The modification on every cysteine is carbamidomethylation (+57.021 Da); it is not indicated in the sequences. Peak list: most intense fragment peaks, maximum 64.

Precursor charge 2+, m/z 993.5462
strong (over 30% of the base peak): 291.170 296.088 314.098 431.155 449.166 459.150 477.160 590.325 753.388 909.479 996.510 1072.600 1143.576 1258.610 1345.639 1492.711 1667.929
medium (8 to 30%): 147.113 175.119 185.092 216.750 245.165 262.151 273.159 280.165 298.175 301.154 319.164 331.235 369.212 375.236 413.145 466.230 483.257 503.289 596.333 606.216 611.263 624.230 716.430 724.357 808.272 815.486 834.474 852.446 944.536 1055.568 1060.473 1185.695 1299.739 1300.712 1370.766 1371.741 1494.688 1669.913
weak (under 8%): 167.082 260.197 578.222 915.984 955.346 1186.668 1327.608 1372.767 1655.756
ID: (ac)-LYPSLANIQEVSANIAIK
Confidence: 80%
Lower-ranked matches: other (20%)
Neutral mass: 1985.078 Da
Fragment assignments:
147.113 y1
260.197 y2
331.235 y3
716.430 y7
815.486 y8
944.536 y9
1072.600 y10
1185.695 y11
1299.739 y12
1370.766 y13
1667.929 y16
834.474 y16++
319.164 b2
1055.568 y10-NH3
301.154 b2-H2O
291.170 a2
280.165 internal PSL-H2O
298.175 internal PSL
369.212 internal PSLA
483.257 internal PSLAN

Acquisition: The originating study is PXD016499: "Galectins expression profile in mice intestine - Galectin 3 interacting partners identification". Organism: Mus musculus. Recorded for this sample: strain: C57BL/6; material: jejunum enterocytes. Protease: trypsin. Precursors were fragmented using HCD.